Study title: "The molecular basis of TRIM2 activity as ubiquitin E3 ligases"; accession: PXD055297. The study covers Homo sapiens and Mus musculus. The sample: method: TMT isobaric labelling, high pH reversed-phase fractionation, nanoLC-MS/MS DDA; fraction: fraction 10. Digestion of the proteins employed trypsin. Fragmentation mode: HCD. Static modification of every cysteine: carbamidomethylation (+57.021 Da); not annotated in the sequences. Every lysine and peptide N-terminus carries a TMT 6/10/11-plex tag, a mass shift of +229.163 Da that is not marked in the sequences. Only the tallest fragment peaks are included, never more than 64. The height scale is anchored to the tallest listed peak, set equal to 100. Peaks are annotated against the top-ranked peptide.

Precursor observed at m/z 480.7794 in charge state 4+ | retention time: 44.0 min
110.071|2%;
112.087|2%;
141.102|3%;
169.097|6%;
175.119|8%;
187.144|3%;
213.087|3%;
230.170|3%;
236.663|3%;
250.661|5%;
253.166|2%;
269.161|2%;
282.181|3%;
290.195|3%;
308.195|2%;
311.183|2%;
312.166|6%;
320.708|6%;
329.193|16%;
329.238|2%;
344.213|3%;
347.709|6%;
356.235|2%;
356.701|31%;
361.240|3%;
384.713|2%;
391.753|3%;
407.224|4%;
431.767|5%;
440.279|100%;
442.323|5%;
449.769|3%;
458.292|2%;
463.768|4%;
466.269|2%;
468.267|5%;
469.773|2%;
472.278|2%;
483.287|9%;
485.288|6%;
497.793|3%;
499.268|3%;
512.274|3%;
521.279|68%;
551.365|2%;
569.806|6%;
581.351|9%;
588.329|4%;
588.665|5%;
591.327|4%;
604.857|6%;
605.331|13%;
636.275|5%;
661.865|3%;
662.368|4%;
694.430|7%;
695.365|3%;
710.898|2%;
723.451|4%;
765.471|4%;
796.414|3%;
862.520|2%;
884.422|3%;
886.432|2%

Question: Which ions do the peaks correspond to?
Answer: 112.087: imm(R-NH3) | 141.102: int. PA-CO | 169.097: int. PA | 175.119: y1 | 213.087: int. PD | 230.170: intact tag | 250.661: b2(2+) | 282.181: int. PAL | 311.183: y3-H2O | 312.166: y3-NH3 | 329.193: y3 | 344.213: b1 | 356.235: y6(2+) | 356.701: b4(2+) | 391.753: y7(2+) | 407.224: b5(2+) | 431.767: y8-NH3(2+) | 440.279: y8(2+) | 463.768: b6(2+) | 468.267: y4-NH3 | 483.287: b2-NH3 | 497.793: y9(2+) | 512.274: b7-H2O(2+) | 521.279: b7(2+) | 551.365: int. PALLR | 569.806: b8(2+) | 581.351: y5-NH3 | 604.857: y11(2+) | 661.865: b10(2+) | 662.368: y12(2+) | 694.430: y6-NH3 | 695.365: b4-NH3 | 710.898: y13(2+) | 765.471: y7-NH3 | 796.414: b5-NH3 | 862.520: y8-NH3

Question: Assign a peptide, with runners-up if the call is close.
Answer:
* NRPDTLDPALLRPGR - 99%

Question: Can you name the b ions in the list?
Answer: b1, b2, b4, b5, b6, b7, b8 and b10.

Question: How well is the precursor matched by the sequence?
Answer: Calc. m/z 480.7799, error -1.0 ppm.

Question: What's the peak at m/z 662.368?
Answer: The peak at m/z 662.368 is y12(2+): the last 12 residues (DTLDPALLRPGR), charge 2+.

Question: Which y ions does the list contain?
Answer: y1, y3, y6, y7, y8, y9, y11, y12 and y13.